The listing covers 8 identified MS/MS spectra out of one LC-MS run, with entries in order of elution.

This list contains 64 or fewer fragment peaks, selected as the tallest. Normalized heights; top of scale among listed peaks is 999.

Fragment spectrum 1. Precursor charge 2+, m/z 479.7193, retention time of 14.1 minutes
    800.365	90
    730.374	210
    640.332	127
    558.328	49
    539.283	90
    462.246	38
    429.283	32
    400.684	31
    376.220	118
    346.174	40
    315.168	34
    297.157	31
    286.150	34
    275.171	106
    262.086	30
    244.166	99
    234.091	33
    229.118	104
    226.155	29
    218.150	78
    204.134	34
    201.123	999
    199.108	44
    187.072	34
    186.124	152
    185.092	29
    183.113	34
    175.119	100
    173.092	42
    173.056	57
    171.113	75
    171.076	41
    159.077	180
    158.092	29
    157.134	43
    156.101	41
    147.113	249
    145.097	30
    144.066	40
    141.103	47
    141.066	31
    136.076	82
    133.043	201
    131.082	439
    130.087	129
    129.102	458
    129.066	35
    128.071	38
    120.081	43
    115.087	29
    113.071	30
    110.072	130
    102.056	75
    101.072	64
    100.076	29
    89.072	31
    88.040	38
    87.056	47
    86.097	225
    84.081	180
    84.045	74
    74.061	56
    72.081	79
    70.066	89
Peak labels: y1 = 147.113; y2 = 218.150; y3 = 275.171; y4 = 376.220; y5 = 539.283; y6 = 640.332; y7 = 800.365; y7++ = 400.684; b2 = 159.077; y1-H2O = 129.102; y1-NH3 = 130.087; y2-NH3 = 201.123; b2-H2O = 141.066; a2 = 131.082; int(GA-CO) = 101.072; int(GA) = 129.066; int(C(cam)T-CO) = 234.091; int(C(cam)T) = 262.086; imm T = 74.061; imm K-NH3 = 84.081; imm C(cam) = 133.043; imm Y = 136.076
Call: SAC(cam)TYTGAK
How sure: 99%

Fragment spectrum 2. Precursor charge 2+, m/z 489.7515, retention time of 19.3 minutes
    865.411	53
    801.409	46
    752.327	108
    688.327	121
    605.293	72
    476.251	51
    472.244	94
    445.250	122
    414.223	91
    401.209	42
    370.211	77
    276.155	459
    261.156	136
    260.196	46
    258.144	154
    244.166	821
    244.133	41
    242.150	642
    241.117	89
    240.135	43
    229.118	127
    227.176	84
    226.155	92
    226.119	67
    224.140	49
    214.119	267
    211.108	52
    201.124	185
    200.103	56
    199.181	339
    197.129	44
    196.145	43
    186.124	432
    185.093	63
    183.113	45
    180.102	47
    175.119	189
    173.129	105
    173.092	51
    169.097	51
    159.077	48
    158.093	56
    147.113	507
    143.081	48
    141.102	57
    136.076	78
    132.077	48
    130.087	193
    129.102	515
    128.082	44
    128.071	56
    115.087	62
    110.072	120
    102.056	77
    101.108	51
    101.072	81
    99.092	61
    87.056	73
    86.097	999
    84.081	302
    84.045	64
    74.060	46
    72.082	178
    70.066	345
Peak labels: y1 = 147.113; y2 = 261.156; y4 = 476.251; y5 = 605.293; y6 = 752.327; y7 = 865.411; b2 = 227.176; y1-H2O = 129.102; y1-NH3 = 130.087; y2-NH3 = 244.133; y6-CH4SO = 688.327; y7-CH4SO = 801.409; a2 = 199.181; imm T = 74.060; imm E-H2O = 84.045; imm K-NH3 = 84.081; imm L/I = 86.097; imm N = 87.056; imm K = 101.108; imm E = 102.056
Call: ILM(ox)ENTNK
How sure: 99%

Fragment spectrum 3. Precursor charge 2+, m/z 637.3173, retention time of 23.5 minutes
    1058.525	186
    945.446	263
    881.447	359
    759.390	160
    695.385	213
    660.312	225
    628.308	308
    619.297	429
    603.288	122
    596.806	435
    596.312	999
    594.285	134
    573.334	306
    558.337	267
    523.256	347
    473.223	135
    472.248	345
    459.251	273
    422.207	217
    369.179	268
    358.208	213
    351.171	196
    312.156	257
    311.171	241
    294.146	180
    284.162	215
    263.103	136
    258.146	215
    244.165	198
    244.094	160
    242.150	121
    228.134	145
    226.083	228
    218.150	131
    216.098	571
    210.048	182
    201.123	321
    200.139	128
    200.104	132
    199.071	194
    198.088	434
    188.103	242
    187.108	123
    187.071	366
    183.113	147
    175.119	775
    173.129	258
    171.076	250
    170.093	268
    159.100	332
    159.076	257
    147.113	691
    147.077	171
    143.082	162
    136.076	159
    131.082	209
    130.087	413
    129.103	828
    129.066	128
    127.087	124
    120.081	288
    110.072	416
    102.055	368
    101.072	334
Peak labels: y1 = 147.113; y2 = 294.146; y3 = 351.171; y4 = 422.207; y5 = 523.256; y6 = 660.312; y7 = 759.390; y9 = 945.446; y9++ = 473.223; y10 = 1058.525; b2 = 216.098; y1-H2O = 129.103; y1-NH3 = 130.087; y4-CH4SO = 358.208; y7-CH4SO = 695.385; y9-CH4SO = 881.447; b2-H2O = 198.088; b2-NH3 = 199.071; b3-H2O = 311.171; b3-NH3 = 312.156; b4-NH3 = 369.179; b6-H2O = 596.312; a1 = 101.072; a2 = 188.103; precursor-H2O++ = 628.308; int(AG) = 129.066; int(GE-CO) = 159.076; int(SI-CO) = 173.129; int(SI-H2O) = 183.113; int(GE) = 187.071; int(SI) = 201.123; int(SIG) = 258.146; imm E = 102.055; imm H = 110.072
Call: QSIGEVHTAGM(ox)K
How sure: 99%

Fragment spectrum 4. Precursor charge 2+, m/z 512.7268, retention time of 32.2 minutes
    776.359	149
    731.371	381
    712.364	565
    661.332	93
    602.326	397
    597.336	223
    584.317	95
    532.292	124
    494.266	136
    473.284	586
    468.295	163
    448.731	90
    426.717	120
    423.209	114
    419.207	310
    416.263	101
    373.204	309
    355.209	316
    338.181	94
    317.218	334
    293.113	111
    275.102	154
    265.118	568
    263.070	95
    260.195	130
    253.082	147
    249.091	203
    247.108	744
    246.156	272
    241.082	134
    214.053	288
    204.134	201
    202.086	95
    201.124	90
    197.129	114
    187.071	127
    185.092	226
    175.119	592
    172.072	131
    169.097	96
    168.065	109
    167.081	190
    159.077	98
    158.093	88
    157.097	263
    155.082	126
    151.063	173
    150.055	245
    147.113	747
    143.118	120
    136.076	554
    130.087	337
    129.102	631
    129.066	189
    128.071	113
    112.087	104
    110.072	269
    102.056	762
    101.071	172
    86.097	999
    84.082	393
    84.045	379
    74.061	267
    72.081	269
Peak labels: y1 = 175.119; y3 = 419.207; y4 = 532.292; y5 = 661.332; y6 = 776.359; b2 = 249.091; y1-NH3 = 158.093; y3-CH4SO = 355.209; y4-CH4SO = 468.295; y5-CH4SO = 597.336; y6-CH4SO = 712.364; b2-CH4SO = 185.092; a1 = 74.061; imm E-H2O = 84.045; imm L/I = 86.097; imm E = 102.056; imm R-NH3 = 112.087
Call: TM(ox)DELPM(ox)R
How sure: 99%

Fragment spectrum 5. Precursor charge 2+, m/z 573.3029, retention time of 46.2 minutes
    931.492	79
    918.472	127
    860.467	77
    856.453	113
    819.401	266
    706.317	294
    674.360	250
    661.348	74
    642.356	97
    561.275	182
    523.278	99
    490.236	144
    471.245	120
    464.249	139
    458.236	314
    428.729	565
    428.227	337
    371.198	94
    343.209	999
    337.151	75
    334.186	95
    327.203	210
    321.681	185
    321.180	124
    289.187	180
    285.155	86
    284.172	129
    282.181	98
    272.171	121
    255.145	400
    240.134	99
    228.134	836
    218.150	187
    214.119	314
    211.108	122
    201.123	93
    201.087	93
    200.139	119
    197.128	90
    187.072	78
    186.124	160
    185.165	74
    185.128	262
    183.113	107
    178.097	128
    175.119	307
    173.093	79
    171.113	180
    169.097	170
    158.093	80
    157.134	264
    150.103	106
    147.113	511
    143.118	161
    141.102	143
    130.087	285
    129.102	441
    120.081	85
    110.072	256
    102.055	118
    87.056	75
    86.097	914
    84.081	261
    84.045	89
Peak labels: y1 = 147.113; y2 = 284.172; y4 = 428.227; y6 = 706.317; y7 = 819.401; y8 = 918.472; b2 = 228.134; b3 = 327.203; y1-H2O = 129.102; y1-NH3 = 130.087; b2-NH3 = 211.108; a2 = 200.139; imm K-NH3 = 84.081; imm L/I = 86.097; imm N = 87.056; imm H = 110.072
Call: INVIYDGSHK
How sure: 99%

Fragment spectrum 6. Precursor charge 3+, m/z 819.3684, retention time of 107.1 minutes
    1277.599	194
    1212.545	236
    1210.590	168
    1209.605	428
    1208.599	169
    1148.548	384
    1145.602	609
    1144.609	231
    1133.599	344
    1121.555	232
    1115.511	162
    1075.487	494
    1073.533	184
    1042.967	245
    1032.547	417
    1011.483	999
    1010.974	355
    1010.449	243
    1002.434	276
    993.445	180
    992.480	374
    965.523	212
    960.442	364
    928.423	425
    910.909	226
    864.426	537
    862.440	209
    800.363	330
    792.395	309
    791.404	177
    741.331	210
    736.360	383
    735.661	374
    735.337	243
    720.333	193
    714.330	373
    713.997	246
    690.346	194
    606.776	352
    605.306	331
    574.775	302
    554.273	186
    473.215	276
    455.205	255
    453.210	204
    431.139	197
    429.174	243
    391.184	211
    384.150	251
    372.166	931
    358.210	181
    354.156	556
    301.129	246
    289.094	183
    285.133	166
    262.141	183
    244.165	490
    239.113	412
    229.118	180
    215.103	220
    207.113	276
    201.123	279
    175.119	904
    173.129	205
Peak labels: y1 = 175.119; y3 = 453.210; y6 = 800.363; y7 = 928.423; y8 = 1075.487; y9 = 1212.545; y9++ = 606.776; y17++ = 1042.967; y18+++ = 741.331; b3 = 372.166; b4 = 473.215; b10 = 1115.511; y6-CH4SO = 736.360; y7-CH4SO = 864.426; y9-CH4SO = 1148.548; y9-CH4SO++ = 574.775; y10-CH4SO = 1277.599; b3-H2O = 354.156; b4-H2O = 455.205; b5-H2O = 554.273; b17-H2O++ = 993.445; a2 = 207.113; int(DEAD) = 431.139
Call: AYHTVDEADLEHFQSLM(ox)YDR
How sure: 99%
Probably co-isolated: VDSGFTGLQNVYNPK, charge 2, m/z 819.91; its peaks: b2 = 215.103; y2 = 244.165; y3 = 358.210; y7 = 862.440; y9 = 1032.547; y10 = 1133.599

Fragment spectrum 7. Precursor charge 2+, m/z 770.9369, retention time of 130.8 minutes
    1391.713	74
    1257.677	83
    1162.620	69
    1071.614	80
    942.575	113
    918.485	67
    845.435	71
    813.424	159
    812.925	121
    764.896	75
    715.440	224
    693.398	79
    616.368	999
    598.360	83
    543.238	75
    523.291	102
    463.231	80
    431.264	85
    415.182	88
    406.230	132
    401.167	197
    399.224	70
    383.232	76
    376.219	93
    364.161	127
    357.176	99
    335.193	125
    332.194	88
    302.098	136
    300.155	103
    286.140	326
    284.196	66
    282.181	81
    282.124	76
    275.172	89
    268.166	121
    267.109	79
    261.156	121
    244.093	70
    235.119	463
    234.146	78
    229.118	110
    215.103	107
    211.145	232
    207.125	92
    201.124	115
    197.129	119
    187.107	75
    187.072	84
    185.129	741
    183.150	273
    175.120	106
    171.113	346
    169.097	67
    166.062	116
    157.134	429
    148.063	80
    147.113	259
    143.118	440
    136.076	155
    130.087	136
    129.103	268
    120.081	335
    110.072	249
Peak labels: y1 = 147.113; y2 = 234.146; y3 = 335.193; y4 = 406.230; y6 = 616.368; y7 = 715.440; y10 = 1071.614; y12 = 1257.677; b2 = 185.129; b3 = 284.196; b4 = 399.224; y1-H2O = 129.103; y1-NH3 = 130.087; y6-H2O = 598.360; a2 = 157.134; int(PLA) = 282.181; int(AVD) = 286.140; int(ENL) = 357.176; int(PLAT) = 383.232; int(VDAE) = 415.182
Call: IAVDAENLVPLATSK
How sure: 99%

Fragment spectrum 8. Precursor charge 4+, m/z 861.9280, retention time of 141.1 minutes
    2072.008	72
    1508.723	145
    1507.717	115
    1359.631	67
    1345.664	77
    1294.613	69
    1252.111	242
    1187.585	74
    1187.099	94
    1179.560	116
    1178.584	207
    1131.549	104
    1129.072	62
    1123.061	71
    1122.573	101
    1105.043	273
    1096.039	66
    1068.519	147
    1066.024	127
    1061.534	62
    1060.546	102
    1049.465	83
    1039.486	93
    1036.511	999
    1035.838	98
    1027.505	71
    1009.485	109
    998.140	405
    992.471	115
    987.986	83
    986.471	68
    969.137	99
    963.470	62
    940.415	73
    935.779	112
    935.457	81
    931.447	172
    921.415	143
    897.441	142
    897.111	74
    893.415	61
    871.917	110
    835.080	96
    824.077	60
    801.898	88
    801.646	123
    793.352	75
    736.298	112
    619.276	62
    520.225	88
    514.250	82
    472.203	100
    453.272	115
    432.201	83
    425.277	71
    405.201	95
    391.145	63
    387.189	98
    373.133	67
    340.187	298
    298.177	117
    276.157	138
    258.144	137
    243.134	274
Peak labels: y2 = 276.157; y3 = 405.201; y4 = 520.225; y6 = 736.298; y9 = 1049.465; y17++ = 931.447; y18++ = 987.986; y19 = 2072.008; y19++ = 1036.511; y20++ = 1105.043; y21++ = 1178.584; y22++ = 1252.111; y22+++ = 835.080; y24+++ = 897.111; y25+++ = 935.457; y26+++ = 969.137; y27+++ = 998.140; y28+++ = 1035.838; b2 = 243.134; b3 = 340.187; b4 = 453.272; y2-H2O = 258.144; y3-H2O = 387.189; y19-H2O++ = 1027.505; y20-H2O++ = 1096.039; a4 = 425.277; int(PIS) = 298.177; int(STDS) = 391.145; int(FFH) = 432.201; int(PISTD) = 514.250; y24+++ 13C = 897.441
Call: LEPISTDSVFFHPIAATIGRQDEALSEDEEK
How sure: 99%

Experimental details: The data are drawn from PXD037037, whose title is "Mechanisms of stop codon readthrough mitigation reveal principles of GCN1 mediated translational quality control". Species listed for the study: Caenorhabditis elegans and Homo sapiens. Protein cleavage by trypsin. Spectra were acquired by HCD fragmentation; the instrument was Q Exactive HF.